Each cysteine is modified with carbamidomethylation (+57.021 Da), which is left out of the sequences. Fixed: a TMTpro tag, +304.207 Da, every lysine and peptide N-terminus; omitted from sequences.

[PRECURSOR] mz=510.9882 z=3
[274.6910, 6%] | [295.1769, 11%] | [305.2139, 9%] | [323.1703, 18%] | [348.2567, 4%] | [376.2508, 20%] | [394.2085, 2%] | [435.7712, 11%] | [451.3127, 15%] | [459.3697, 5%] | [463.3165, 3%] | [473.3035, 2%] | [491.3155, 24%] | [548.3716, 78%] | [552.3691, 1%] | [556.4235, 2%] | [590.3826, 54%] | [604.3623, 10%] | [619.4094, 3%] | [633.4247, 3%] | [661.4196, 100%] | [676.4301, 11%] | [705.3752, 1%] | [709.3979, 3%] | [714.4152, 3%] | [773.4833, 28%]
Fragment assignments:
y2+ +PK 548.3716
y2++ 274.6910
y3+ +A 619.4094
y4+ +G 676.4301
y5+ +P 773.4833
y6++ +P 435.7712
b2+ +SV 491.3155
b3+ +V 590.3826
b4+ +A 661.4196
b2-H2O+ 473.3035
a2+ 463.3165
a4+ 633.4247
internal APPG 323.1703
whole tag 305.2139
Candidate sequences: {"SVVAPPGAPK": "99%"}
Mods: only the fixed ones
Formula: C58[13C]14H121N13[15N]4O18
Calculated mass: 1529.9427 Da
Protein: Eukaryotic peptide chain release factor GTP-binding subunit ERF3A (GSPT1, P15170)
Location: 62-71
Taxon: Homo sapiens
Neutral mass: 1529.943 Da

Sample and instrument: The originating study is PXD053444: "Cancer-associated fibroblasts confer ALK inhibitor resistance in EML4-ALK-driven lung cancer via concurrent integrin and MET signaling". The sample was obtained from Homo sapiens. Experimental condition: run type: fraction series; extract: whole proteome (no phospho-enrichment); tmt channels: vehicle (DMSO) or ALK inhibitor (AL1), monoculture or coculture with fibroblasts, 4 replicates each; fraction: 18. Cleavage enzyme: trypsin. Which instrument? Q Exactive.